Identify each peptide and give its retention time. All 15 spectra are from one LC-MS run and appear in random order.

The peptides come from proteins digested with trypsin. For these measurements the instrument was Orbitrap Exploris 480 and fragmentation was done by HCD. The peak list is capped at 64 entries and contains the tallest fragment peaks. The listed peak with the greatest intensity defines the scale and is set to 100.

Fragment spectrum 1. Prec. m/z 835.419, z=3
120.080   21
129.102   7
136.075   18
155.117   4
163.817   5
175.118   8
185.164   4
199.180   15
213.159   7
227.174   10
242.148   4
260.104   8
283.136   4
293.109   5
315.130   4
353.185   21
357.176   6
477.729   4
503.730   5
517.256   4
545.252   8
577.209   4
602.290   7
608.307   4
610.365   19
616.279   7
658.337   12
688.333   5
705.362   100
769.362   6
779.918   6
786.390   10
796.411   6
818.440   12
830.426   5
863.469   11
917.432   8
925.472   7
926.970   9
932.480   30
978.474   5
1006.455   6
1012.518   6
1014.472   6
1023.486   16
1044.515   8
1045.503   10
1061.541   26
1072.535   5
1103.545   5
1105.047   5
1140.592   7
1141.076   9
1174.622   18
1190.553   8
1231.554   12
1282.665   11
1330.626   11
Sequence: SKDDVIQMQGEVLENLPNATFR [firm, 99%]
Peak identities:
  705.362 y6
  932.480 y8
  1061.541 y9
  120.080 immonium F
  353.185 y6 2+
  1174.622 y10
  1231.554 b11
  818.440 y7
  658.337 b6
  1330.626 b12
  1045.503 b9
  786.390 b7
  545.252 b5
  917.432 b8
  1044.515 y9-NH3
  175.118 y1
  260.104 internal QM
  213.159 internal VI
  616.279 b11 2+
  357.176 internal LEN
  769.362 b7-NH3
  688.333 y6-NH3
  608.307 y5
  185.164 internal VI-CO
  242.148 internal IQ
  283.136 internal PNA
  315.130 internal QGE
  517.256 a5
tR = 46.1 min

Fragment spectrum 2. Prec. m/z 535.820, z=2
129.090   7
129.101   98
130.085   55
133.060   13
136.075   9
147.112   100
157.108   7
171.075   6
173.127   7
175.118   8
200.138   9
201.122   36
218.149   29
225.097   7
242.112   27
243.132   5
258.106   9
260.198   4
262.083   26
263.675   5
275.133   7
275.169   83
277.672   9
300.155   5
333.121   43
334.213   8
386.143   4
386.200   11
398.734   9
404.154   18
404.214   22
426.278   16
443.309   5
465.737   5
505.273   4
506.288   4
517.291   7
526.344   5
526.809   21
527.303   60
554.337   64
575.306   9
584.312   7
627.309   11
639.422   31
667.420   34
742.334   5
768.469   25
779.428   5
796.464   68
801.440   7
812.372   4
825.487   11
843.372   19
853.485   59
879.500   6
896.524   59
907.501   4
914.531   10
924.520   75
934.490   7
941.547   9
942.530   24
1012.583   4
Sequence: RLGVQIEGAK [firm, 99%]
Peak identities:
  147.112 y1
  129.101 y1-H2O
  275.169 y3
  924.520 b9
  796.464 b7
  554.337 b5
  527.303 prec-NH3 2+
  853.485 b8
  896.524 y9-H2O
  130.085 y1-NH3
  201.122 y2-NH3
  667.420 b6
  639.422 a6
  218.149 y2
  768.469 a7
  404.214 y4
  526.809 prec-H2O 2+
  426.278 b4
  386.200 y4-H2O
  825.487 a8
  914.531 y9
  398.734 b7 2+
  200.138 y2-H2O
  277.672 b5 2+
  258.106 internal EGA
  334.213 b6 2+
  517.291 y5
  801.440 y8
  779.428 b7-NH3
  243.132 internal IE
  300.155 internal IEG
  526.344 a5
  907.501 b9-NH3
tR = 19.2 min

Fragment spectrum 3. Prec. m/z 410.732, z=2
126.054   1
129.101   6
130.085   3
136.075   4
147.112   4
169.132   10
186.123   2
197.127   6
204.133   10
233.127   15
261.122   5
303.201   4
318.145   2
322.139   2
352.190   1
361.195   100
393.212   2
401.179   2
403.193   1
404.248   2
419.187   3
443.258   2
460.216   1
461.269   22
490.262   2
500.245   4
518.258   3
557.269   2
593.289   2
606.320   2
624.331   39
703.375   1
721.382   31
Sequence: VPYGTVGK [firm, 99%]
Peak identities:
  361.195 y7 2+
  624.331 y6
  721.382 y7
  461.269 y5
  233.127 internal PY-CO
  169.132 a2
  204.133 y2
  197.127 b2
  129.101 y1-H2O
  261.122 internal PY
  147.112 y1
  136.075 immonium Y
  303.201 y3
  500.245 b5-H2O
  130.085 y1-NH3
  419.187 internal PYGT
  518.258 b5
  404.248 y4
  318.145 internal PYG
  443.258 y5-H2O
  606.320 y6-H2O
  186.123 y2-H2O
  322.139 internal YGT
  490.262 a5
  352.190 y7-H2O 2+
  703.375 y7-H2O
tR = 14.9 min

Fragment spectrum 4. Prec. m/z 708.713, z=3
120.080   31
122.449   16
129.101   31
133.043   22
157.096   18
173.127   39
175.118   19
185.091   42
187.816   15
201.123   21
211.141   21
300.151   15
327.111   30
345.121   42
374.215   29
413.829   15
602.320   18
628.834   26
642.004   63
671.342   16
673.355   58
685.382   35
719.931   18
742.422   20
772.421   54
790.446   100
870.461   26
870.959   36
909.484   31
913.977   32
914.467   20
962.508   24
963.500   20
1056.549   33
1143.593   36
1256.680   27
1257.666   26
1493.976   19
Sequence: ISPSC[Carbamidomethyl]PLILSFHVALDQAR [firm, 99%]
Peak identities:
  790.446 y14 2+
  642.004 y17 3+
  673.355 y6
  772.421 y7
  345.121 internal PSC[Carbamidomethyl]
  185.091 internal SP
  173.127 a2
  870.959 y15 2+ M+1
  1143.593 y10
  685.382 y12 2+
  1056.549 y9
  913.977 y16 2+
  120.080 immonium F
  909.484 y8
  327.111 internal PSC[Carbamidomethyl]-H2O
  374.215 y3
  1256.680 y11
  628.834 y11 2+
  870.461 y15 2+
  962.508 y17 2+
  133.043 immonium C(cam)
  201.123 b2
  211.141 internal PL
  175.118 y1
  602.320 y5
  157.096 internal SP-CO
  300.151 internal ALD
tR = 50.4 min

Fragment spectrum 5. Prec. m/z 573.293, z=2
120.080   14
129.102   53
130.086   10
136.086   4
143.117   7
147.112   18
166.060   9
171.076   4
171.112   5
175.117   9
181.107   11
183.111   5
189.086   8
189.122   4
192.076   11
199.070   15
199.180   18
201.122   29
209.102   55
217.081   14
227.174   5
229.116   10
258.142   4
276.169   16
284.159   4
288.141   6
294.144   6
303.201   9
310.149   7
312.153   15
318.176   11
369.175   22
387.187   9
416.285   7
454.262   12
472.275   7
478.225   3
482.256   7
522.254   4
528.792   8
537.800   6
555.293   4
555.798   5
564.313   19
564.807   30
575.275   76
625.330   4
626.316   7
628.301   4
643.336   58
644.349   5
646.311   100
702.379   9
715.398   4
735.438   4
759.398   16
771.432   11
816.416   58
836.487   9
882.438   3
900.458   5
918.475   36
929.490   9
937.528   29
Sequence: ESLGIAPSSER [firm, 99%]
Peak identities:
  646.311 y6
  575.275 y5
  816.416 y8
  369.175 b4-H2O
  759.398 y7
  312.153 b3-H2O
  199.070 b2-H2O
  217.081 b2
  175.117 y1
  387.187 b4
  929.490 y9
  189.086 a2
  482.256 b5-H2O
  288.141 y5 2+
  258.142 internal SLG
  628.301 y6-H2O
  478.225 y4
tR = 21.1 min

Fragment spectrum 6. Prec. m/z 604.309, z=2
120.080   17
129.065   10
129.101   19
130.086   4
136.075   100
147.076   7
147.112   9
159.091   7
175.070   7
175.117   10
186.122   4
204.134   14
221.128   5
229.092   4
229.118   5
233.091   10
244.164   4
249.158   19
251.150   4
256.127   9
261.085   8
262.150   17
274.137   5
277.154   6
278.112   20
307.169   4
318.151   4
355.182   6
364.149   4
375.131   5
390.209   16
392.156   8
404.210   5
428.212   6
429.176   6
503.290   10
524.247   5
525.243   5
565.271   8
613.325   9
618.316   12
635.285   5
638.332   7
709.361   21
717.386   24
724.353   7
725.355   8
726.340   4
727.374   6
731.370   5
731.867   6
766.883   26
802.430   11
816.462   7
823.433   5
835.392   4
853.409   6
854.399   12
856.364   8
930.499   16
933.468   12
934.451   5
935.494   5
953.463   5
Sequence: YNNVVDIWGK [firm, 99%]
Peak identities:
  136.075 immonium Y
  717.386 y6
  278.112 b2
  129.101 y1-H2O
  930.499 y8
  390.209 y3
  204.134 y2
  618.316 y5
  503.290 y4
  147.112 y1
  261.085 b2-NH3
  392.156 b3
  816.462 y7
  159.091 immonium W
  428.212 internal NVVD
  375.131 b3-NH3
  130.086 y1-NH3
  186.122 y2-H2O
tR = 38.1 min

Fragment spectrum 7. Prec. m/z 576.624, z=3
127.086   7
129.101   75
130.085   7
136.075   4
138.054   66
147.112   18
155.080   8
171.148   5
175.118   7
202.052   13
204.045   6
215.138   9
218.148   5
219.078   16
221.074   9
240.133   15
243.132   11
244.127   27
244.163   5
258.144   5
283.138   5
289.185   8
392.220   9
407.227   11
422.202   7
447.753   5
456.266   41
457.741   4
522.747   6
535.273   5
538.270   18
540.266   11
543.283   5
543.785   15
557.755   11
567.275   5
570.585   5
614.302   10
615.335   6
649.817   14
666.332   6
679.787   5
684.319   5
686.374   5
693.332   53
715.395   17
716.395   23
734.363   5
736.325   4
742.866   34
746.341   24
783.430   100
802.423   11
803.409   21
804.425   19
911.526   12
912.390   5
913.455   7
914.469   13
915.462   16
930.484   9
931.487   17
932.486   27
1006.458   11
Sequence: SGVVSAISSHHQPHER [firm, 99%]
Peak identities:
  693.332 y12 2+
  742.866 y13 2+
  244.127 b3
  538.270 y4
  649.817 y11 2+
  557.755 y9 2+
  614.302 y10 2+
  175.118 y1
  666.332 y5
tR = 14.6 min

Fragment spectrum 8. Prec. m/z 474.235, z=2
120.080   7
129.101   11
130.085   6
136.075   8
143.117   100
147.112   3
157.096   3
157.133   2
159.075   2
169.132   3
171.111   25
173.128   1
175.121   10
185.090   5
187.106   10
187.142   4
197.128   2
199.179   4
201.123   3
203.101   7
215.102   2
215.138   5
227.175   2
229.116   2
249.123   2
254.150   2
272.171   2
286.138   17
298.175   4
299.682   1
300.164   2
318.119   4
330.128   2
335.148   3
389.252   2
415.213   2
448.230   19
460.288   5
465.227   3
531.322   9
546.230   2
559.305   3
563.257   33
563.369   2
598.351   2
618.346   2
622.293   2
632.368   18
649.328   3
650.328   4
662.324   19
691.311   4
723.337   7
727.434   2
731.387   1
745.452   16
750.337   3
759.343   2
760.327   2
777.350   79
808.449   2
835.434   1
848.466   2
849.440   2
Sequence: GLDVDLC[Carbamidomethyl]R [firm, 99%]
Peak identities:
  143.117 a2
  777.350 y6
  563.257 y4
  171.111 b2
  448.230 y3
  662.324 y5
  286.138 b3
  187.106 internal DV-CO
  318.119 y2-NH3
  335.148 y2
  465.227 prec-H2O 2+
  201.123 internal LD-CO
  760.327 y6-NH3
  330.128 internal DVD
  759.343 y6-H2O
  215.102 internal DV
  229.116 internal LD
  546.230 y4-NH3
Looks chimeric with: TTLTAALTR (2+, m/z 474.28): b2 203.101, y4 460.288, y5 531.322, b6 559.305, y6 632.368, y7 745.452
tR = 27.0 min

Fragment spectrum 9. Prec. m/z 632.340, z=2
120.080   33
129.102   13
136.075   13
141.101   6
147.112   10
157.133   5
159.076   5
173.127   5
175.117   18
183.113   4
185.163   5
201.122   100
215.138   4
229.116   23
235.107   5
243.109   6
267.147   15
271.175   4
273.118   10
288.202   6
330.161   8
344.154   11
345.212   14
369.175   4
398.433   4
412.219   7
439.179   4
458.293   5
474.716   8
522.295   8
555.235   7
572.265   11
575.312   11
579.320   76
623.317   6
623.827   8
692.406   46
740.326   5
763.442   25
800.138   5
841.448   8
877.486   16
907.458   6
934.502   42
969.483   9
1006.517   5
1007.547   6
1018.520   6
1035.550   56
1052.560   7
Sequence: DITGNAIGAYIR [firm, 99%]
Peak identities:
  201.122 a2
  579.320 y5
  1035.550 y10
  692.406 y6
  934.502 y9
  763.442 y7
  229.116 b2
  175.117 y1
  877.486 y8
  136.075 immonium Y
  572.265 b6
  344.154 internal TGNA
  273.118 internal TGN
  623.827 prec-NH3 2+
  522.295 y4
  330.161 b3
  555.235 b6-NH3
  288.202 y2
  623.317 prec-H2O 2+
  1018.520 y10-NH3
  235.107 internal AY
  159.076 internal TG
  369.175 b4-H2O
  215.138 internal IT
  271.175 y2-NH3
tR = 38.0 min

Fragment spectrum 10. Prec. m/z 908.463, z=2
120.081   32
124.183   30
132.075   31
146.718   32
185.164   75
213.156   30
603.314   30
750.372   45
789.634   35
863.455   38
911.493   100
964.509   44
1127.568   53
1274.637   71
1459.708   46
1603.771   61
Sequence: IVGSGGAFYTLFADEIR [firm, 99%]
Peak identities:
  185.164 a2
  1274.637 y10
  1603.771 y15
  1127.568 y9
  1459.708 y13
  750.372 y6
  964.509 y8
  863.455 y7
  120.081 immonium F
  213.156 b2
  603.314 y5
tR = 54.4 min

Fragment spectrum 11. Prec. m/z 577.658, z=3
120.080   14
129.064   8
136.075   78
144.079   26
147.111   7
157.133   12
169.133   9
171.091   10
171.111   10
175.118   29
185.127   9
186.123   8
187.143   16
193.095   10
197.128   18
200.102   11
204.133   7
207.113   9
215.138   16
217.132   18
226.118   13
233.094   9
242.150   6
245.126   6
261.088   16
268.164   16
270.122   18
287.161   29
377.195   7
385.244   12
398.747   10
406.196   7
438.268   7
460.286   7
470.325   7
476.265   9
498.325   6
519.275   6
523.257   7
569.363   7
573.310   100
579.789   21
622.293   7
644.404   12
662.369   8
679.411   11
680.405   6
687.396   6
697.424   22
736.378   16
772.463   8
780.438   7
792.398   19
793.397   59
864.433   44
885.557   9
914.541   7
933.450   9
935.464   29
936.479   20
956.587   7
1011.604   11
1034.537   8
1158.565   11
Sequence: LTAVLAQVAAGYPVMAR [firm, 99%]
Peak identities:
  573.310 y5
  136.075 immonium Y
  793.397 y7
  864.433 y8
  175.118 y1
  935.464 y9
  287.161 y5 2+
  697.424 b7
  197.128 b2-H2O
  215.138 b2
  268.164 b3-H2O
  736.378 y6
  187.143 a2
  385.244 b4
  157.133 internal LA-CO
  200.102 internal AQ
  679.411 b7-H2O
  171.111 internal AV
  185.127 internal LA
  476.265 y4
  129.064 internal AG
  1034.537 y10
  377.195 y3
  569.363 b6
  498.325 b5
  242.150 internal VAA
  680.405 b7-NH3
tR = 46.2 min

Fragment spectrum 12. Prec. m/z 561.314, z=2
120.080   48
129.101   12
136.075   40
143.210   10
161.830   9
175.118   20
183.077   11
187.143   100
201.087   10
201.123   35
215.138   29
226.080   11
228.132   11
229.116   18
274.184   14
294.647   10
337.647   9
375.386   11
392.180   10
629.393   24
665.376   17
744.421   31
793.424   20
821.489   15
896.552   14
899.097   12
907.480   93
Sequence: TLYDLLEVR [firm, 99%]
Peak identities:
  187.143 a2
  907.480 y7
  136.075 immonium Y
  201.123 internal DL-CO
  744.421 y6
  215.138 b2
  629.393 y5
  175.118 y1
  229.116 internal DL
  274.184 y2
  392.180 internal LYD
tR = 46.3 min

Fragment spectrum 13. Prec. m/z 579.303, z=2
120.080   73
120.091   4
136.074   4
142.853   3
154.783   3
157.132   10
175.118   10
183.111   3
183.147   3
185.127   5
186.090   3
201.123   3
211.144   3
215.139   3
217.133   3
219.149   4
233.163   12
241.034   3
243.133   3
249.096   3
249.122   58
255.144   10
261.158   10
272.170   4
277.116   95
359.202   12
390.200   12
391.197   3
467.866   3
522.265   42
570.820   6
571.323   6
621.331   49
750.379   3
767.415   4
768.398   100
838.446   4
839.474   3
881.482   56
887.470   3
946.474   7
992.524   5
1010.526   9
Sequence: FEIFVYSPR [firm, 99%]
Peak identities:
  768.398 y6
  277.116 b2
  120.080 immonium F
  249.122 a2
  881.482 y7
  621.331 y5
  522.265 y4
  390.200 b3
  233.163 internal IF-CO
  359.202 y3
  261.158 internal IF
  255.144 y2-NH3
  175.118 y1
  1010.526 y8
  136.074 immonium Y
  272.170 y2
  243.133 internal EI
  215.139 internal EI-CO
tR = 43.4 min

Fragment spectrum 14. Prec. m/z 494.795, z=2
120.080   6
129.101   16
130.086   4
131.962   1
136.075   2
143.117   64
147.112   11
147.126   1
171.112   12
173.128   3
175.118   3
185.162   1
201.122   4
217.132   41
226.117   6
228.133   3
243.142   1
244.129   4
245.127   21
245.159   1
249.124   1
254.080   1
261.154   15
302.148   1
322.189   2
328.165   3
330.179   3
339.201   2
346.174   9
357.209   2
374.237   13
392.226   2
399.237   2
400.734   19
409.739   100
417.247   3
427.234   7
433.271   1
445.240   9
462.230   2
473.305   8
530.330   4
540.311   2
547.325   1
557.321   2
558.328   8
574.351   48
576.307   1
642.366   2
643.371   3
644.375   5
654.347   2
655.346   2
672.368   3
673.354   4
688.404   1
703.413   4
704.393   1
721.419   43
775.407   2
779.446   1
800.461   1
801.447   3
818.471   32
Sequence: GLPFTVLNK [firm, 99%]
Peak identities:
  409.739 y7 2+
  143.117 a2
  574.351 y5
  721.419 y6
  217.132 internal PF-CO
  818.471 y7
  245.127 internal PF
  400.734 y7-H2O 2+
  129.101 y1-H2O
  261.154 y2
  374.237 y3
  171.112 b2
  147.112 y1
  445.240 internal PFTV
  346.174 internal PFT
  473.305 y4
  558.328 internal PFTVL
  120.080 immonium F
  244.129 y2-NH3
  130.086 y1-NH3
  201.122 internal TV
  703.413 y6-H2O
  328.165 internal PFT-H2O
  173.128 internal TV-CO
  672.368 internal PFTVLN
  801.447 y7-NH3
  228.133 internal LN
  557.321 y5-NH3
  357.209 y3-NH3
  800.461 y7-H2O
  704.393 y6-NH3
  243.142 y2-H2O
tR = 39.4 min

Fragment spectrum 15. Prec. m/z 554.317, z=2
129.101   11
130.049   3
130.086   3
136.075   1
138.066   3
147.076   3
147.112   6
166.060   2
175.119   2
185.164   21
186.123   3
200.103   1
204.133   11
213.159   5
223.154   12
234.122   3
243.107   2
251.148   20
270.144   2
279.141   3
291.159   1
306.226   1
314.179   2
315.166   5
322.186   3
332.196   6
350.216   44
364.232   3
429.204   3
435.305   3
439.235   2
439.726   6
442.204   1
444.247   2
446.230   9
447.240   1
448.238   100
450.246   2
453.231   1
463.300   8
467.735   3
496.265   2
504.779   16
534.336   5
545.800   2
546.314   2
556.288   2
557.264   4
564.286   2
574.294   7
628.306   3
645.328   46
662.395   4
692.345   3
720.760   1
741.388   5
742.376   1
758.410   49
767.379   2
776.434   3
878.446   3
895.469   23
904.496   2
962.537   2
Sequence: VLHLAQNQGK [firm, 99%]
Peak identities:
  448.238 y8 2+
  758.410 y7
  645.328 y6
  350.216 b3
  895.469 y8
  185.164 a2
  251.148 internal LH
  504.779 y9 2+
  223.154 internal LH-CO
  204.133 y2
  129.101 y1-H2O
  446.230 y4
  463.300 b4
  574.294 y5
  439.726 y8-NH3 2+
  147.112 y1
  741.388 y7-NH3
  315.166 y3-NH3
  534.336 b5
  213.159 b2
  557.264 y5-NH3
  662.395 b6
  878.446 y8-NH3
  628.306 y6-NH3
  429.204 y4-NH3
  322.186 internal HLA
  776.434 b7
  130.086 y1-NH3
  364.232 internal LHL
  186.123 y2-H2O
  435.305 a4
  545.800 prec-NH3 2+
  496.265 y9-NH3 2+
  243.107 internal QN
  450.246 internal HLAQ
  904.496 b8
  314.179 y3-H2O
  200.103 internal AQ
  442.204 internal AQNQ
tR = 14.0 min